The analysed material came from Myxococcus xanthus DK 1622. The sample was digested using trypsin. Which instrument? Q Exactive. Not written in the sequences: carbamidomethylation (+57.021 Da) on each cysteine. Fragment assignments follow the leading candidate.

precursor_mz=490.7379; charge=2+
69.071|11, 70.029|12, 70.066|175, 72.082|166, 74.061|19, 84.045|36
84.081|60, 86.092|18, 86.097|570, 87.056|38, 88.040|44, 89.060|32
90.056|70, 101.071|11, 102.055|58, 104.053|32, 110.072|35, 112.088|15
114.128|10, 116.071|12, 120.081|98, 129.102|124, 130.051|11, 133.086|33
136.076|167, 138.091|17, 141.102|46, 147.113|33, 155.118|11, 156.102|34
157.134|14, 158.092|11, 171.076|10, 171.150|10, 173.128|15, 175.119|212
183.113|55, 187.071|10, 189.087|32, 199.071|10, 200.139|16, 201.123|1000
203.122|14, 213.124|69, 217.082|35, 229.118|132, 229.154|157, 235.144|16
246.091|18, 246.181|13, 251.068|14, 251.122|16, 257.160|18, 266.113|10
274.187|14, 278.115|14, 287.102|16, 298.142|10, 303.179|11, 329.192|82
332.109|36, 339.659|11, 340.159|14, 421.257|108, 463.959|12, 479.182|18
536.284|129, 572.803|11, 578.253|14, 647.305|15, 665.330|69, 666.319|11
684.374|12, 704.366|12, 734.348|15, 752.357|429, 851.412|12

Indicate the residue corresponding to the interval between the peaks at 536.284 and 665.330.
The peaks are 129.046 apart, matching glutamate (E) with residue mass 129.043.

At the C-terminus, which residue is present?
Residue: arginine (R).

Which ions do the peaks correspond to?
201.12 (a2); 86.10 (imm L/I); 752.36 (y6); 175.12 (y1); 72.08 (imm V); 229.12 (b2); 536.28 (y4); 421.26 (y3); 120.08 (imm F); 665.33 (y5); 102.06 (imm E); 88.04 (a1); 84.05 (imm E-H2O); 332.11 (int(SED)); 217.08 (int(SE)); 189.09 (int(SE-CO)); 257.16 (y2-NH3); 479.18 (int(SEDF)); 112.09 (imm R-NH3); 734.35 (y6-H2O); 274.19 (y2); 158.09 (y1-NH3); 298.14 (b3-H2O); 199.07 (int(SE-H2O))

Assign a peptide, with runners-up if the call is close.
  DLSEDFVR [0.99]

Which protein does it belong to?
DUF3052 domain-containing protein (MXAN_5639, Q1D0P5), residues 94 to 101.

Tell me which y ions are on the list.
y1, y2, y3, y4, y5 and y6.